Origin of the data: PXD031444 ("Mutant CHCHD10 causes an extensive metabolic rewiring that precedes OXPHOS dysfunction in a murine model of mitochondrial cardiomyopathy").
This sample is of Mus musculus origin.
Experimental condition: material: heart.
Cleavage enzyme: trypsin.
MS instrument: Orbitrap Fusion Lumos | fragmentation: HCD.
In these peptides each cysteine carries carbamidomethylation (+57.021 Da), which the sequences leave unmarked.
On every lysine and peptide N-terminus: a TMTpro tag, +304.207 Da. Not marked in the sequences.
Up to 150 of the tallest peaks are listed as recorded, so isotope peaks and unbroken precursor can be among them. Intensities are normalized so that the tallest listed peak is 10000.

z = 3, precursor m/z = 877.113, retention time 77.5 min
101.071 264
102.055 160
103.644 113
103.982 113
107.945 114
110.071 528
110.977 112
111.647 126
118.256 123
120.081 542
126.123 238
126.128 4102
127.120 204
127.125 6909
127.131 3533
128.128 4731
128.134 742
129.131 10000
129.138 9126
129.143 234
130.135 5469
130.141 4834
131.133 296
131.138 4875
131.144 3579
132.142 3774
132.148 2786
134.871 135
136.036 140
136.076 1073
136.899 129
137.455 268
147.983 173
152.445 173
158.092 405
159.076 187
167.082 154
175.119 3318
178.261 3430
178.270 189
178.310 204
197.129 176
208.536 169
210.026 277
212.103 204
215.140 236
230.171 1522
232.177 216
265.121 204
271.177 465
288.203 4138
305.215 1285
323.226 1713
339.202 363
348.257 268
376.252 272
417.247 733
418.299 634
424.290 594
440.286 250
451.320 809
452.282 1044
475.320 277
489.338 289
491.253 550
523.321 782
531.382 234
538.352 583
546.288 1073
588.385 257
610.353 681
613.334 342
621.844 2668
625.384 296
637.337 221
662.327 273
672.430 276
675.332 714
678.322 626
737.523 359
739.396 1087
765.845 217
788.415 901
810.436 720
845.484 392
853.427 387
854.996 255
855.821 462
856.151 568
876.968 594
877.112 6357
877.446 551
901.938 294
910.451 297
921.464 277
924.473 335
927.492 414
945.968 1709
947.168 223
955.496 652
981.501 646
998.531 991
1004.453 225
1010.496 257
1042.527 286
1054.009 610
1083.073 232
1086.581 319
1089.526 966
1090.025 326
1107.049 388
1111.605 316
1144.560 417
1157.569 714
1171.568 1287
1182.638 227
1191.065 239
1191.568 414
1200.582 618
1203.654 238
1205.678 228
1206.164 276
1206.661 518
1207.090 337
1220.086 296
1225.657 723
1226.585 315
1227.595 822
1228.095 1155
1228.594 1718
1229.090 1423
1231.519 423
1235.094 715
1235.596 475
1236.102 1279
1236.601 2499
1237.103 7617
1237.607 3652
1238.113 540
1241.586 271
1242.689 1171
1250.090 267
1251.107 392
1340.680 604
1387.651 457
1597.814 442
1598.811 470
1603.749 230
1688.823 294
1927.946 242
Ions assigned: y1 175.119; y2 288.203; y3 417.247; y4 546.288; y5 675.332; y6 788.415; y10 1242.689; y10^2 621.844; y14^2 853.427; y15^2 910.451; y16^2 945.968; y17^2 1010.496; y18^2 1054.009; y19^2 1089.526; b1 452.282; b2 523.321; b3 610.353; b4 739.396; b5 810.436; b6 924.473; b7 981.501; b8 1144.560; b10 1387.651; b14^2 921.464; b16^2 1042.527; b17^2 1107.049; b18^2 1171.568; y1-17 158.092; y2-17 271.177; y7-17 927.492; y8-17 998.531; y9-17 1111.605; y10-17 1225.657; y10-17^2 613.334; y11-17 1340.680; y14-17 1688.823; y15-17^2 901.938; a1 424.290; precursor^3 877.112; int. AS 159.076; imm(Q) 101.071; imm(E) 102.055; imm(F) 120.081; imm(Y) 136.076; intact tag 305.215; reporter 126.123; reporter 126.128; reporter 127.120; reporter 127.125; reporter 127.131; reporter 128.128; reporter 128.134; reporter 129.131; reporter 129.138; reporter 129.143; reporter 130.135; reporter 130.141; reporter 131.133; reporter 131.138; reporter 131.144; reporter 132.142; reporter 132.148; precursor^3 isotope 877.446; y19^2 isotope 1090.025
Peptide: FASEANGYQDNIARLEEEIR
Chance of being right: 99%
Runners-up: none
Mods: only the fixed ones
Molecular formula: C107[13C]7H178N30[15N]2O39
Theoretical neutral mass: 2628.3104 Da
Matched intensity: 68%
Backbone bonds with an ion: 15 of 19
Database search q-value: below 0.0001
Protein's organism: Mus musculus
Observed mass: 2628.317 Da